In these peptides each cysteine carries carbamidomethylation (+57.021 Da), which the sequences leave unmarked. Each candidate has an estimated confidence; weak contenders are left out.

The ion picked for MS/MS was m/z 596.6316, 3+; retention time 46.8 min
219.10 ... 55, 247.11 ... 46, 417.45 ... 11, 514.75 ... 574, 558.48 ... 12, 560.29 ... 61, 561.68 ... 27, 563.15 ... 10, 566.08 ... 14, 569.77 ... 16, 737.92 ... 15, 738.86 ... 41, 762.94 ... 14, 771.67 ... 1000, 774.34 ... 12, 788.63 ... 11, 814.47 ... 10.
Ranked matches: {"FVPSKDNPEEEVLER": 0.90}
Molecular formula: C78H122N20O28
Calculated mass: 1786.8737 Da
Bond coverage: 1 of 14
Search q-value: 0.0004
Protein: Joining chain of multimeric IgA and IgM (JCHAIN, E1BY93)
Species: Gallus gallus
Residues whose order the peaks leave open: F1-V2, P3-R15
Ion assignments: 771.67 (y13^2) | 514.75 (y13^3) | 219.10 (a2) | 247.11 (b2)

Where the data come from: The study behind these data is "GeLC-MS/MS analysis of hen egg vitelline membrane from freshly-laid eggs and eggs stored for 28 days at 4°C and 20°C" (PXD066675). In terms of species, the sample is from Gallus gallus. The protease used was trypsin. What were the spectra measured on? LTQ Orbitrap Velos. Fragments were measured at unit resolution, so match them within 0.5 m/z.